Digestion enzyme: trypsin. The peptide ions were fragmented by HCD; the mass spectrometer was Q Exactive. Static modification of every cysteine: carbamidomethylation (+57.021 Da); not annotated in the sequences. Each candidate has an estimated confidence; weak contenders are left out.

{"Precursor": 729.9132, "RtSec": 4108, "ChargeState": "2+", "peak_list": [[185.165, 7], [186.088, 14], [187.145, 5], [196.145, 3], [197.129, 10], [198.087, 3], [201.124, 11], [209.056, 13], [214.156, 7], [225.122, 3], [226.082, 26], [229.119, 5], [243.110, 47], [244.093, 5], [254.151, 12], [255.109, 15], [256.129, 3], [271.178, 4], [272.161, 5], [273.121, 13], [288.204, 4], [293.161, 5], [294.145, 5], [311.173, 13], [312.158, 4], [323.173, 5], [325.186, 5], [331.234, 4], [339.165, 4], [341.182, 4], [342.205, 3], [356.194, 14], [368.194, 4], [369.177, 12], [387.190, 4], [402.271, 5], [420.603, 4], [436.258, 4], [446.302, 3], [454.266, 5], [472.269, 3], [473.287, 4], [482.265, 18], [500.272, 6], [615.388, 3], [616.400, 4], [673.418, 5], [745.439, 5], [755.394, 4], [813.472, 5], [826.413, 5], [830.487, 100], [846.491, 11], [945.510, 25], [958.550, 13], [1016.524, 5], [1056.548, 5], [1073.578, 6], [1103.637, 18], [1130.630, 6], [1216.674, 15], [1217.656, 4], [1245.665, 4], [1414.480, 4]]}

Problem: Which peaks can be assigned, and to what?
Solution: 331.23 = y3 +AIK, 402.27 = y4 +A, 616.40 = y6 +TL, 745.44 = y7 +E, 846.49 = y8 +T, 1103.64 = y11 +GSL, 243.11 = b2 +NQ, 356.19 = b3 +I, 226.08 = b2-NH3, 339.17 = b3-NH3

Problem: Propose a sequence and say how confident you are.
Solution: NQIGSLTETLAAIK
Certainty: 99%
Next best: none